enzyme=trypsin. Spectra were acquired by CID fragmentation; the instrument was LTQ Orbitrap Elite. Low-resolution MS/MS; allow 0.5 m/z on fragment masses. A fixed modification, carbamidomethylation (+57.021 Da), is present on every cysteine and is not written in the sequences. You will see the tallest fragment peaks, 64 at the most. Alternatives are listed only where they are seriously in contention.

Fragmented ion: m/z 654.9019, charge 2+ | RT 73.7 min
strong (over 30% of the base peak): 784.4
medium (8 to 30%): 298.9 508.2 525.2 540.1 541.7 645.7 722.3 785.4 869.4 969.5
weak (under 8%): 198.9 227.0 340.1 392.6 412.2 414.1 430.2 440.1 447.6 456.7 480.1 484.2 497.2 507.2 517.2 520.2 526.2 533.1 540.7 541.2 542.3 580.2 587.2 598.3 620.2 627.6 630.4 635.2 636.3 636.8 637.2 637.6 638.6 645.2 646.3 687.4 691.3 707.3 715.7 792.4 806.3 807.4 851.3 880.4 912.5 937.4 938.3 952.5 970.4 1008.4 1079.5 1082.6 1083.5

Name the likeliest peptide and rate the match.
{"LLLGQPGLSAALR": "99%"}

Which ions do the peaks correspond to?
* 227.0 = b2
* 340.1 = b3
* 412.2 = y4-H2O
* 430.2 = y4
* 497.2 = a5
* 507.2 = b5-H2O
* 508.2 = b5-NH3
* 517.2 = y5
* 525.2 = b5
* 526.2 = b5 isotope
* 541.7 = y11(2+)
* 598.3 = y12(2+)
* 630.4 = y6
* 645.7 = precursor-H2O(2+)
* 687.4 = y7
* 784.4 = y8
* 785.4 = y8 isotope
* 792.4 = b8
* 912.5 = y9
* 969.5 = y10
* 970.4 = y10 isotope
* 1082.6 = y11
* 1083.5 = y11 isotope